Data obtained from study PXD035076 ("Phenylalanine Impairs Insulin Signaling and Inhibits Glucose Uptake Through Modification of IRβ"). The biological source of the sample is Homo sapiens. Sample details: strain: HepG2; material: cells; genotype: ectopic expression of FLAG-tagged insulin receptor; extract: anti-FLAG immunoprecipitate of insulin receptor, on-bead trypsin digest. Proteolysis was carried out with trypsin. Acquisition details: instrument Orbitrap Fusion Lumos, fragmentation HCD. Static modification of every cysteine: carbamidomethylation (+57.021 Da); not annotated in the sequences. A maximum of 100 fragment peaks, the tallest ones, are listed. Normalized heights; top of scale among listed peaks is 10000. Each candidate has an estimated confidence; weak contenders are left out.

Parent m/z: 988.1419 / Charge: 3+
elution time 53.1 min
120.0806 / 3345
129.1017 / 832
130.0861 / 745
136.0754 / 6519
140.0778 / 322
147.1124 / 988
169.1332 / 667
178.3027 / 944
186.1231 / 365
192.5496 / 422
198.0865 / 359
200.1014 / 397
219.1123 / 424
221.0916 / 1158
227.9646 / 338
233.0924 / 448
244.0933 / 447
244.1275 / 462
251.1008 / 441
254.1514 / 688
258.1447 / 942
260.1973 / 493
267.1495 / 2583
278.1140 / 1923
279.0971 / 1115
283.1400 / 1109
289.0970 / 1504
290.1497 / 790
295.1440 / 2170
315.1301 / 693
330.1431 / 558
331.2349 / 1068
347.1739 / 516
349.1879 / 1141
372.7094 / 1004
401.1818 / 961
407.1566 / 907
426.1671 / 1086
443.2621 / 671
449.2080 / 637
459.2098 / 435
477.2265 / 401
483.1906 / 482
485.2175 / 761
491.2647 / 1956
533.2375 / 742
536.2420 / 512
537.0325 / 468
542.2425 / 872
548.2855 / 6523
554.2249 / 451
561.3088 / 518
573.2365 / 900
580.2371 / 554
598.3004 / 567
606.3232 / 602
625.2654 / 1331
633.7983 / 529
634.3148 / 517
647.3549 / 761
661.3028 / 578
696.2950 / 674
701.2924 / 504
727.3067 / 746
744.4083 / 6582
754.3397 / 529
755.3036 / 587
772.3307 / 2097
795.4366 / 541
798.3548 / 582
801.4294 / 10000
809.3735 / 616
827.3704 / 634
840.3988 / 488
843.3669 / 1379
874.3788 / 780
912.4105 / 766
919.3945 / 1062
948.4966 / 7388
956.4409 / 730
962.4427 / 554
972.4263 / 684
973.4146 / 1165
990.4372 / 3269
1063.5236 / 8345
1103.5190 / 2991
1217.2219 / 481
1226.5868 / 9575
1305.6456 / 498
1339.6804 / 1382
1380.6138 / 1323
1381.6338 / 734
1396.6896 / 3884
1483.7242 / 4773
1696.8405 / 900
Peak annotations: 147.11 (y1), 260.20 (y2), 331.23 (y3), 491.26 (y4), 548.29 (y5), 647.35 (y6), 744.41 (y7), 372.71 (y7²⁺), 801.43 (y8), 948.50 (y9), 1063.52 (y10), 1226.59 (y11), 1339.68 (y12), 1396.69 (y13), 1483.72 (y14), 1696.84 (y17), 295.14 (b2), 573.24 (b4), 701.29 (b5), 772.33 (b6), 919.39 (b7), 990.44 (b8), 1103.52 (b9), 1380.61 (b12), 129.10 (y1-H2O), 130.09 (y1-NH3), 755.30 (b6-NH3), 972.43 (b8-H2O), 973.41 (b8-NH3), 267.15 (a2), 962.44 (a8), 200.10 (int. QA), 219.11 (int. AF), 221.09 (int. YG), 244.09 (int. DQ), 244.13 (int. GVS), 251.10 (int. YD-CO), 254.15 (int. GPV), 258.14 (int. SGL), 278.11 (int. YGG), 279.10 (int. YD), 289.10 (int. GCA), 290.15 (int. AFA), 315.13 (int. DQA), 347.17 (int. QAF), 407.16 (int. YDQ), 426.17 (int. FYD), 483.19 (int. YDFG), 485.22 (int. PVGCA), 554.22 (int. FYDQ), 598.30 (int. PVGCAL), 120.08 (immonium F), 136.08 (immonium Y)
Sequences that fit:
1. FFYDQAFAIYGGVSGLYDFGPVGCALK (confidence 0.99)
Mods: only the fixed ones
Monoisotopic mass: 2961.4048 Da
Matched intensity: 81%
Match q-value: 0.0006
Protein match: Glycine--tRNA ligase (GARS1, P41250)
Protein positions: 132-158
Observed mass: 2961.404 Da
Residues whose order the peaks leave open: Y3-D4